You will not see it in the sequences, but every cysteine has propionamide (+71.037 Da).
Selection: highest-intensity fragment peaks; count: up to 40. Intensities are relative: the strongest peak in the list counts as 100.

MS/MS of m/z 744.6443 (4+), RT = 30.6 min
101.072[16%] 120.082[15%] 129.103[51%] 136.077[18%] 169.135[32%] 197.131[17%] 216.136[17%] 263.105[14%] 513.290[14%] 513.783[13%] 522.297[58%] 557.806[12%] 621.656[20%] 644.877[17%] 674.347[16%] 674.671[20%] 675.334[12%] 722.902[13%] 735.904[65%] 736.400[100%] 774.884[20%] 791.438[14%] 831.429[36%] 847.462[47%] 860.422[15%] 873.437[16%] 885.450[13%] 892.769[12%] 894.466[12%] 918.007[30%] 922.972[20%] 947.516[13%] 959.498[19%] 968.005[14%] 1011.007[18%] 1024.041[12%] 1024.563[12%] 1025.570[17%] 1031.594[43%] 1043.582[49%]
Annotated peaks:
y8+ 847.46
y10+ +PV 1043.58
y10++ 522.30
y11++ +A 557.81
b2+ +DF 263.11
b6+ 674.35
b8+ +GE 860.42
b9+ +V 959.50
b14++ 774.88
b15++ +L 831.43
y1-H2O+ 129.10
y10-H2O+ 1025.57
y10-H2O++ 513.29
y10-NH3++ 513.78
b17-NH3++ 922.97
Imm-Q 101.07
Imm-F 120.08
First choice: DFSKPVGEVMTKDNLVTAPVGTTLEQAK
Probability correct: 90%
Precursor mass error: +5.4 ppm
Measured neutral mass: 2974.548 Da

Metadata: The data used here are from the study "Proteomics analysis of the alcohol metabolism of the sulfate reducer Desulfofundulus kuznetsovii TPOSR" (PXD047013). The sample originates from Desulfofundulus sp. TPOSR. Cell pellets sonicated in Tris-HCl, reduced (DTT), denatured (urea), alkylated (acrylamide), protein aggregation capture on magnetic beads, trypsin digestion, C8 cleanup; nanoLC C18 50 min gradient, Orbitrap Exploris 480 MS/MS, label-free quantification. Experimental condition: strain: TPOSR (DSM 110707); genome: GCF_011393055.1; material: cells; treatment: lactate (20 mM) as electron donor; time: mid-exponential phase. The protein sample was treated with trypsin for digestion. Fragmentation: HCD; instrument: Orbitrap Exploris 480.